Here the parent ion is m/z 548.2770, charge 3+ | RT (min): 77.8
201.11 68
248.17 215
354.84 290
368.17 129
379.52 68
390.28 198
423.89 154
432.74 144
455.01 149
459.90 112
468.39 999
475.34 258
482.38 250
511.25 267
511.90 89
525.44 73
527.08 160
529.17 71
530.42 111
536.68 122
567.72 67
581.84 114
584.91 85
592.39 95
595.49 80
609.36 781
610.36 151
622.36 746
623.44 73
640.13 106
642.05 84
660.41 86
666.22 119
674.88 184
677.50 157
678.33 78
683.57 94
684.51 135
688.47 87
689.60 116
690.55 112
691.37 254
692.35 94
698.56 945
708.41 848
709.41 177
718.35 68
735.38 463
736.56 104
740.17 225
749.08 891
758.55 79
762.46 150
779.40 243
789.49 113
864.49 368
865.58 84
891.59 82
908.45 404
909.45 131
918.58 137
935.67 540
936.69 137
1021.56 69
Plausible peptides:
* FFENAVAELM(+15.99)NLTK 0.99
Elemental formula: C74H115N17O23S
Share of listed intensity explained: 72%
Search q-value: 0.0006
Protein's organism: Butyrivibrio fibrisolvens
Measured neutral mass: 1641.809 Da
Stretches of unproven order: E3-A5
Fragment matches: {"y2": 248.17, "b7 2+": 390.28, "y7 2+": 432.74, "b8 2+": 455.01, "y8 2+": 468.39, "y4": 475.34, "b9 2+": 511.25, "b10 2+": 584.91, "b5": 609.36, "y5": 622.36, "y5 M+1": 623.44, "b11 2+": 642.05, "y12 2+": 674.88, "b12-H2O 2+": 689.60, "b6-NH3": 691.37, "b6-NH3 M+1": 692.35, "b12 2+": 698.56, "b6": 708.41, "b6 M+1": 709.41, "y6-NH3": 718.35, "y6": 735.38, "y6 M+1": 736.56, "b13 2+": 749.08, "b7": 779.40, "y7": 864.49, "y7 M+1": 865.58, "b8": 908.45, "b8 M+1": 909.45, "y8": 935.67, "y8 M+1": 936.69, "b9": 1021.56}

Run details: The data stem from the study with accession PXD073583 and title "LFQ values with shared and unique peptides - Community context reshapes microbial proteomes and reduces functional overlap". Sample conditions: medium: YCFA medium. The digesting enzyme was trypsin. The peptide ions were fragmented by CID. MS2 resolution: low (0.5 m/z tolerance).